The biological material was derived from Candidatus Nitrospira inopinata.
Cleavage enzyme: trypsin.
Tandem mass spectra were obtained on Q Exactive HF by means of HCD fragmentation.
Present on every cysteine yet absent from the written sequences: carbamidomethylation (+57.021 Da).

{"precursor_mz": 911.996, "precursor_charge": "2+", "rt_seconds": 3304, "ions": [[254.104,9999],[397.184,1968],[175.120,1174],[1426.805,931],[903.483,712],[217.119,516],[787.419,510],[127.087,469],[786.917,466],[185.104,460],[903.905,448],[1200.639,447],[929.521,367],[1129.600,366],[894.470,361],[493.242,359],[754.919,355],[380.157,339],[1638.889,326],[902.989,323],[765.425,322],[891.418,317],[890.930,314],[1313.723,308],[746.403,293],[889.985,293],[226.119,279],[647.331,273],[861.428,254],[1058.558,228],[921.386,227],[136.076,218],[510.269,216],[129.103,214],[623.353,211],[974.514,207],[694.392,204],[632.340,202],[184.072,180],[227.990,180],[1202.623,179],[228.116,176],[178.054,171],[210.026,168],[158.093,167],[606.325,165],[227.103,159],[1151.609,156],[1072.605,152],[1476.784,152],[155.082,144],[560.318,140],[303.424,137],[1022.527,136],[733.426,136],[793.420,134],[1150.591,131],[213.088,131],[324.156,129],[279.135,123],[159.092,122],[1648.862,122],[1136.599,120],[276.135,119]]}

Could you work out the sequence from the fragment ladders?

Precursor neutral mass is 1821.977 Da (m/z 911.996, charge state 2+).

With water plus a proton (19.018) as the starting point, the y ladder from the C-terminus reads:
y1 175.120: +156.102 = R
y ion 560.318: +385.198 = an unresolved gap
y ion 929.521: +369.203 = an unresolved gap
y ion 1058.558: +129.037 = E
y ion 1129.600: +71.042 = A
y ion 1200.639: +71.039 = A
y ion 1313.723: +113.084 = L/I
y ion 1426.805: +113.082 = L/I
y ion 1638.889: +212.084 = a mass that would fit D + P
Last y ion to MH+: 184.10 = a mass that would fit P + S

Starting from a proton (1.007), the b series reads from the N-terminus:
b ion 185.104: +184.097 = a mass that would fit P + S
b ion 397.184: +212.080 = a mass that would fit D + P
b ion 510.269: +113.085 = L/I
b ion 623.353: +113.084 = L/I
b ion 694.392: +71.039 = A
b ion 765.425: +71.033 = A
b ion 894.470: +129.045 = E
b ion 1022.527: +128.057 = Q
b ion 1150.591: +128.064 = Q
b ion 1476.784: +326.193 = an unresolved gap
b ion 1648.862: +172.078 = a mass that would fit A + T
Between the last b ion and the whole peptide (MH+ - H2O): 156.11 = R

Joining the ladders at b 1150.591 and y 560.318: 113.08 = L/I
Joining the ladders at b 1476.784 and y 560.318: 213.11 = a mass that would fit G + R, or N + V

Together the steps give (184.097 Da)(212.080 Da)LLAAEQQL(213.11 Da)(172.078 Da)R, with each open stretch written as its mass. Read L as L or I.

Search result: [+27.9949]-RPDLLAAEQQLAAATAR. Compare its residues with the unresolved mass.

184.097 = [+27.9949]-R (calculated 184.096)
212.080 = PD (calculated 212.080)
213.11 = AAA (calculated 213.111)
172.078 = TA (calculated 172.085)
The peptide's calculated mass is 1821.970 Da.

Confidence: very likely, 85%
Fragment matches: y1 at 175.120, y6 at 560.318, y9 at 929.521, y10 at 1058.558, y11 at 1129.600, y12 at 1200.639, y13 at 1313.723, y14 at 1426.805, y16 at 1638.889, b1 at 185.104, b3 at 397.184, b4 at 510.269, b5 at 623.353, b6 at 694.392, b7 at 765.425, b8 at 894.470, b9 at 1022.527, b10 at 1150.591, b11++ at 632.340, b14 at 1476.784, b16 at 1648.862, y1-NH3 at 158.093, b3-NH3 at 380.157, b4-NH3 at 493.242, b5-NH3 at 606.325, prec-H2O++ at 902.989, prec-NH3++ at 903.483